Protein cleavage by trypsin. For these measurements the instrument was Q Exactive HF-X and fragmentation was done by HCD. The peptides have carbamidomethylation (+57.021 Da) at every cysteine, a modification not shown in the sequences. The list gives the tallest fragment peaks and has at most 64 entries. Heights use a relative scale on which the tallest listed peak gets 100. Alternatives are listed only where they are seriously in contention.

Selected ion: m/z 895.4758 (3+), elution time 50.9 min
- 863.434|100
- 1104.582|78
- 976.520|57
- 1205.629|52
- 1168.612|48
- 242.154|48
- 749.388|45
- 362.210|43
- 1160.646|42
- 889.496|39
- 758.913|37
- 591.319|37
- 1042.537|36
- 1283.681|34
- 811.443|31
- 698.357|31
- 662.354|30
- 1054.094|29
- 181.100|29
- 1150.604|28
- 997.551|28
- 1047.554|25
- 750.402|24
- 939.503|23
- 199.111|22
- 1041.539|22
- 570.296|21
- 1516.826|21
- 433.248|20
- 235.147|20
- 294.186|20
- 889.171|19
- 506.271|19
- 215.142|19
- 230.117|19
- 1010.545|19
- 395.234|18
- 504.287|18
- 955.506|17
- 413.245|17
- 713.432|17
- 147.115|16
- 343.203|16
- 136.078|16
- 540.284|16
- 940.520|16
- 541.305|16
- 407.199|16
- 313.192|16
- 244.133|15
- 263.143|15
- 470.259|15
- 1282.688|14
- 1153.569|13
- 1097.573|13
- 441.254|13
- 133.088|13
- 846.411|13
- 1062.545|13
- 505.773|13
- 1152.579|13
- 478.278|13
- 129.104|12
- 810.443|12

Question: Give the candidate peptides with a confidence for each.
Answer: LQAGAEQLQASAPTLTGAINSASAASQK
Assignment confidence: 0.99
Other candidates: n/a

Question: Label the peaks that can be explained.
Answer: 147.12 y_1, 362.21 y_3, 433.25 y_4, 504.29 y_5, 591.32 y_6, 662.35 y_7, 749.39 y_8, 863.43 y_9, 976.52 y_10, 1047.55 y_11, 1104.58 y_12, 1205.63 y_13, 1516.83 y_16, 758.91 y_16 2+, 242.15 b_2, 313.19 b_3, 441.25 b_5, 570.30 b_6, 698.36 b_7, 811.44 b_8, 939.50 b_9, 1010.55 b_10, 1097.57 b_11, 1168.61 b_12, 129.10 y_1-H2O, 244.13 y_5-NH3 2+, 846.41 y_9-NH3, 750.40 y_16-NH3 2+, 1150.60 b_12-H2O, 181.10 internal PT-H2O, 199.11 internal PT, 215.14 internal TL, 230.12 internal ASA, 343.20 internal LTGA, 413.25 internal PTLT, 541.31 internal PTLTGA
Further peaks fit a co-eluting peptide: VYSGVLQSGSYVLNSSK (2+, m/z 894.48): 263.14 b_2, 407.20 b_4, 506.27 b_5, 810.44 y_7, 1041.54 y_10, 1282.69 y_12